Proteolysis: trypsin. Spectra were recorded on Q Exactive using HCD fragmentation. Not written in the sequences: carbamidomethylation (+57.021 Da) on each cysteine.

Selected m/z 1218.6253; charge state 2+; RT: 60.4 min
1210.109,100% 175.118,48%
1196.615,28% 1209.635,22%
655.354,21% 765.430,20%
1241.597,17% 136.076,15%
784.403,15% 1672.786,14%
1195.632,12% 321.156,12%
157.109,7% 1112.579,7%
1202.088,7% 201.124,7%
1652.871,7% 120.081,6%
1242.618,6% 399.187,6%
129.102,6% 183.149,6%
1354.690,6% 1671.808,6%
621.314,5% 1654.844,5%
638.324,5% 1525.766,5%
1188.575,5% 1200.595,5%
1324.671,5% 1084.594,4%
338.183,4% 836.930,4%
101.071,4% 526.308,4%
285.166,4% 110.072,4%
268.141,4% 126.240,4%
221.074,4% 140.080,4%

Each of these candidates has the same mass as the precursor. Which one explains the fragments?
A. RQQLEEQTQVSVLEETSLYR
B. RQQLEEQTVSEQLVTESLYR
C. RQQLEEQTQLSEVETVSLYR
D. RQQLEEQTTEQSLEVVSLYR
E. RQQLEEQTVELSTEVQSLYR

Candidate E. b and y ion matches: 8 for A, 9 for B, 7 for C, 7 for D and 15 for E.

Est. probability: 0.99
Ions assigned: 101.071 (Imm-Q), 136.076 (Imm-Y), 157.109 (y_1-H2O), 175.118 (y_1), 201.124 (int TV), 268.141 (b_2-NH3), 285.166 (b_2), 321.156 (y_2-NH3), 338.183 (y_2), 526.308 (b_4), 621.314 (b_10^2), 638.324 (b_5-NH3), 655.354 (b_5), 765.430 (y_6), 784.403 (b_6), 1112.579 (b_9), 1195.632 (y_10), 1209.635 (parent-H2O^2), 1210.109 (parent-NH3^2), 1241.597 (b_10), 1324.671 (y_11), 1354.690 (b_11), 1525.766 (b_13-NH3), 1652.871 (y_14), 1671.808 (b_14)